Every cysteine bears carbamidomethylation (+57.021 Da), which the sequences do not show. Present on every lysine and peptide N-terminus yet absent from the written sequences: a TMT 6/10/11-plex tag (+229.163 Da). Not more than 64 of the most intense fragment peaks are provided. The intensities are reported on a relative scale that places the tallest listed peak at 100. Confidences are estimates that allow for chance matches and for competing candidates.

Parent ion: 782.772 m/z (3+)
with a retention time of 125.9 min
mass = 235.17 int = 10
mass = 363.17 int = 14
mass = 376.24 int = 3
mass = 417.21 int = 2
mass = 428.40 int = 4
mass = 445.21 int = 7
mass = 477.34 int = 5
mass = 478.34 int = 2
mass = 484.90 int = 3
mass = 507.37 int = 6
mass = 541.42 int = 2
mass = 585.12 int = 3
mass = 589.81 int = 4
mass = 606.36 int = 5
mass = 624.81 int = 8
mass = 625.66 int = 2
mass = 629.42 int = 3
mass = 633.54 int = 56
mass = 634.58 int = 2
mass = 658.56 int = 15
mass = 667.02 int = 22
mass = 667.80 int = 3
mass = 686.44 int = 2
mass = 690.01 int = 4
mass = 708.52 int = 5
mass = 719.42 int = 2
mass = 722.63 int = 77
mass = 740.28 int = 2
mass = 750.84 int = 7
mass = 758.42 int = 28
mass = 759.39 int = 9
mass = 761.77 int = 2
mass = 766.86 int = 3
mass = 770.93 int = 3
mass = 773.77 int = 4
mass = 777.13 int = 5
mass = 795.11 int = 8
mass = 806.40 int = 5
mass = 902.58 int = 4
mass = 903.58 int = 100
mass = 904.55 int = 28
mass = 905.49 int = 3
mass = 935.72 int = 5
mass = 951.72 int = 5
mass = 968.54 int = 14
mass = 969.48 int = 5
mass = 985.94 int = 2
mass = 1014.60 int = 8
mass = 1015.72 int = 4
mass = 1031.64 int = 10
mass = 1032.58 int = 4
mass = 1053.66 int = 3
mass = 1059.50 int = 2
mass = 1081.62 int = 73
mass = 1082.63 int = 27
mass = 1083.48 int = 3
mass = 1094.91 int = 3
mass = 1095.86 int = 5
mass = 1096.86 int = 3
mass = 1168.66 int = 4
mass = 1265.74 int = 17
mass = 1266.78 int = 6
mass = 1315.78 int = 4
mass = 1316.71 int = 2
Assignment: SGAPSEPLLPHQPSLETK
Chance of being right: 0.99
Modified residues: only the fixed ones; Explained intensity: 80%; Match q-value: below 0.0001; Precursor neutral mass: 2345.294 Da; Order taken from the database: S1-A3, P4-S5, P7-L8
Labelled peaks:
m/z 903.58: y(6)
m/z 722.63: b(12)^2
m/z 1081.62: b(9)
m/z 633.54: y(9)^2
m/z 758.42: b(6)
m/z 904.55: y(6) 13C
m/z 1082.63: b(9) 13C
m/z 1265.74: y(9)
m/z 658.56: b(11)^2
m/z 968.54: b(8)
m/z 1031.64: y(7)
m/z 759.39: b(6) 13C
m/z 1014.60: y(7)-17
m/z 624.81: y(9)-17^2 or y(9)-18^2
m/z 795.11: y(12)^2
m/z 445.21: b(3)
m/z 1266.78: y(9) 13C
m/z 935.72: b(16)^2
m/z 477.34: y(2)
m/z 606.36: y(3)
m/z 969.48: b(8) 13C
m/z 951.72: y(15)^2
m/z 1032.58: y(7) 13C
m/z 690.01: y(10)^2
m/z 1315.78: b(11)
m/z 1168.66: y(8)
m/z 589.81: b(10)^2
m/z 770.93: b(13)^2
m/z 376.24: y(1)
m/z 629.42: b(5)
m/z 541.42: b(9)^2
m/z 478.34: y(2) 13C
m/z 1316.71: b(11) 13C
m/z 719.42: y(4)

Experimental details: The analysed material came from Rattus norvegicus. The sample: strain: Han Wistar (RjHan:WI); time: 12 weeks on diet; diet: CDAA and CSAA animals mixed in one TMT plex. The digestion used trypsin. Tandem mass spectra were obtained on Orbitrap Fusion Lumos by means of CID fragmentation. Fragment tolerance: 0.5 m/z.